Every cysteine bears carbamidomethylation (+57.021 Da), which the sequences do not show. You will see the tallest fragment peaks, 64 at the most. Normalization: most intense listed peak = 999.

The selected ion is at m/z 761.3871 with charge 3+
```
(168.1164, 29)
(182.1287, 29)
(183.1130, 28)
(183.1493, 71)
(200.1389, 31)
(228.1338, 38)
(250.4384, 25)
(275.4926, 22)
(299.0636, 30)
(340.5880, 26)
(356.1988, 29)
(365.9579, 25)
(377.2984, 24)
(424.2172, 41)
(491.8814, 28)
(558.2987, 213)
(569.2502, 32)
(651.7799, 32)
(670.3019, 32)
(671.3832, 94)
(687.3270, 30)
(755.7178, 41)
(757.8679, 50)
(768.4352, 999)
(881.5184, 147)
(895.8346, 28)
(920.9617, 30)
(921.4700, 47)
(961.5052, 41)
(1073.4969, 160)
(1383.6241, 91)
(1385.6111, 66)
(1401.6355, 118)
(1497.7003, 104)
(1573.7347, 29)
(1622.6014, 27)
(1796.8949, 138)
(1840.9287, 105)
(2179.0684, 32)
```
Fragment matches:
m/z 768.4352: y8
m/z 558.2987: y6
m/z 881.5184: y9
m/z 1401.6355: b12
m/z 1840.9287: y17
m/z 1497.7003: b13-NH3
m/z 671.3832: y7
m/z 1383.6241: b12-H2O
m/z 757.8679: b13(2+)
m/z 921.4700: y17(2+) 13C
m/z 424.2172: b4-H2O
m/z 755.7178: parent-NH3(3+)
m/z 228.1338: b2
m/z 569.2502: b10-H2O(2+)
m/z 200.1389: a2
m/z 920.9617: y17(2+)
Proposed peptide: QVVDPSKDFTFVLPIGASAPR plus a calcium ion in place of two protons (+37.947 Da), site not determined, about even

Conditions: In terms of species, the sample is from Nitrososphaera viennensis EN76. Sample conditions: strain: EN76; material: membrane fraction; medium: freshwater medium with ammonium chloride and pyruvate; setting: continuous bioreactor culture; extract: n-dodecyl-beta-D-maltoside solubilised membrane proteins, gel bands. Protein cleavage by trypsin. The instrument was Q Exactive HF. Where isotope peaks gave a fragment's charge, it was converted to its singly charged m/z.